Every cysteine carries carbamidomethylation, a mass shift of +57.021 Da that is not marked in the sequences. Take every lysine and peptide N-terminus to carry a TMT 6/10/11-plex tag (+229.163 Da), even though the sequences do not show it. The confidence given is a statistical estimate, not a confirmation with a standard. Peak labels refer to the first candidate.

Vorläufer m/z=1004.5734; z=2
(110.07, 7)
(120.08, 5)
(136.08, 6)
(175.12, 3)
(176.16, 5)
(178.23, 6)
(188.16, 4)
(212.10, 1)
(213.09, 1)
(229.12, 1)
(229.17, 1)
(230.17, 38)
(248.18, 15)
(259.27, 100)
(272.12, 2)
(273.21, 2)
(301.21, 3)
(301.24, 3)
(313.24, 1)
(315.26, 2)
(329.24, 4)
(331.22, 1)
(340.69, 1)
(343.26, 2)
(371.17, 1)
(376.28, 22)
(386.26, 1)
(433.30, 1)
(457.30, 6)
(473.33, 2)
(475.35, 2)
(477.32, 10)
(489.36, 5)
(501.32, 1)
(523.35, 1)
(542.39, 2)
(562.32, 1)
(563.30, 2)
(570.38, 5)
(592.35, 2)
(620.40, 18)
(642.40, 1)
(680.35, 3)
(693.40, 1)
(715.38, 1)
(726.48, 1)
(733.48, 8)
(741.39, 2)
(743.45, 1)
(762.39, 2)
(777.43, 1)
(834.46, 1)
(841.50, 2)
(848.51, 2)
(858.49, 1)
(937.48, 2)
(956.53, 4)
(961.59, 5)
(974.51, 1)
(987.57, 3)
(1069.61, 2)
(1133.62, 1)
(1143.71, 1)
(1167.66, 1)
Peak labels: 376.28 [y1], 477.32 [y2], 592.35 [y3], 693.40 [y4], 329.24 [b1], 457.30 [b2], 570.38 [b3], 726.48 [b5], 841.50 [b6], 956.53 [b7], 1069.61 [b8], 301.24 [a1], 542.39 [a3], 272.12 [internal VGD], 120.08 [Imm-F], 230.17 [cleaved tag]
ID: VQLVGDDLFVTN[+0.9840]TK 99%
PTMs: deamidation on N12
Elemental formula: C85[13C]8H152N18[15N]2O28
Calculated mass: 2007.1294 Da
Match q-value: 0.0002
Source protein: Enolase (eno, P37869)
Taxon: Bacillus subtilis
Residues the ladder does not order: V4-G5, F9-V10

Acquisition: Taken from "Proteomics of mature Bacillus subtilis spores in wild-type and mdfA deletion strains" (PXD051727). The sample originates from Bacillus subtilis PY79. Conditions of this sample: strain: PY79; material: mature spores; extract: high pH reversed-phase peptide fraction; fraction: 4. enzyme=trypsin. Spectra were acquired on Orbitrap Fusion.